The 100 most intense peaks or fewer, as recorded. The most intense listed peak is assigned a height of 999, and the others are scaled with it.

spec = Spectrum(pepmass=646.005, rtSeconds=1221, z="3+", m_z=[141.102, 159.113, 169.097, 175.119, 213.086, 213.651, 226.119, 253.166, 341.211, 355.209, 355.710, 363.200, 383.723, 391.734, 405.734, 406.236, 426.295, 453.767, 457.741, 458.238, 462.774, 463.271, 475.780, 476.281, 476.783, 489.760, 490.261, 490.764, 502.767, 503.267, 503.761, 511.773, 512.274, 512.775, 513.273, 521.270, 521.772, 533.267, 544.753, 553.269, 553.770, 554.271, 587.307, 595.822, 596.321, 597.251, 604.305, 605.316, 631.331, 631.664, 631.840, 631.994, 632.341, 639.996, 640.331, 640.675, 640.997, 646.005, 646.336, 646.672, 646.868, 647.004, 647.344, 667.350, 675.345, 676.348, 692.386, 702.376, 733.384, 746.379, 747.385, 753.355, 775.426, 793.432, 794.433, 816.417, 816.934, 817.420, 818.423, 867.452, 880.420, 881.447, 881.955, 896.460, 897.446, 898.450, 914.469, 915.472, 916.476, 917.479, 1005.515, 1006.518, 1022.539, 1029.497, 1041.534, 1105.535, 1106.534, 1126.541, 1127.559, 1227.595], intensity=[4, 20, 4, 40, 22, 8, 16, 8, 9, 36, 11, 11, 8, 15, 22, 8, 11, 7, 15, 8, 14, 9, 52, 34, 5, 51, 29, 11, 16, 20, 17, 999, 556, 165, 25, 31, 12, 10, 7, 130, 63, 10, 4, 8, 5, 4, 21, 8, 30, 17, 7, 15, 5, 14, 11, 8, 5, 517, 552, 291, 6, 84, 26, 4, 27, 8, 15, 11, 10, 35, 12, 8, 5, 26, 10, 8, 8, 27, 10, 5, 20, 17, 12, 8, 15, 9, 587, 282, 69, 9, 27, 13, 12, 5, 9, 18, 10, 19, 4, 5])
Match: LRRPGETPDPAAAATQER [99%]
Mods: none
Monoisotopic mass: 1934.9922 Da
Organism: Frankia alni
Precursor neutral mass: 1934.993 Da
Residues whose order the peaks leave open: L1-R3, P4-E6, T15-Q16
Fragment matches: 175.12 y1 | 533.27 y4 | 604.31 y5 | 675.35 y6 | 746.38 y7 | 817.42 y8 | 914.47 y9 | 457.74 y9++ | 1029.50 y10 | 1126.54 y11 | 1227.60 y12 | 426.30 b3 | 213.65 b3++ | 355.21 b6++ | 405.73 b7++ | 1022.54 b9 | 511.77 b9++ | 595.82 b11++ | 631.33 b12++ | 702.38 b14++ | 816.93 b16++ | 881.45 b17++ | 896.46 y9-H2O | 897.45 y9-NH3 | 253.17 b2-NH3 | 692.39 b6-NH3 | 793.43 b7-NH3 | 1005.52 b9-NH3 | 502.77 b9-H2O++ | 587.31 b11-NH3++ | 640.00 precursor-H2O+++ | 646.01 precursor+++ | 141.10 int. PA-CO | 169.10 int. PA | 213.09 int. PD | 597.25 int. PGETPD | 355.71 b6++ iso1 | 406.24 b7++ iso1 | 512.27 b9++ iso1 | 512.78 b9++ iso2 | 513.27 b9++ iso3 | 596.32 b11++ iso1 | 640.33 precursor-H2O+++ iso1 | 646.34 precursor+++ iso1 | 646.67 precursor+++ iso2 | 647.00 precursor+++ iso3 | 676.35 y6 iso1 | 747.39 y7 iso1 | 794.43 b7-NH3 iso1 | 818.42 y8 iso1 | 881.96 b17++ iso1 | 898.45 y9-NH3 iso1 | 915.47 y9 iso1 | 916.48 y9 iso2 | 917.48 y9 iso3 | 1006.52 b9-NH3 iso1
Likely interfering peptide: SVPQM(+15.99)QEITSR (2+), giving 363.20 y3 | 476.28 y4 | 733.38 y6 | 880.42 y7 | 1105.54 y9

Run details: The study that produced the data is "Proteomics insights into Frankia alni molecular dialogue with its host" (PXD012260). Derived from Frankia alni ACN14a. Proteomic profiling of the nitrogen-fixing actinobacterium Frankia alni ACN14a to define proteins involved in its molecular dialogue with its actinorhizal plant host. Sample conditions: strain: ACN14a. Cleaved with trypsin. Data were collected on Q Exactive.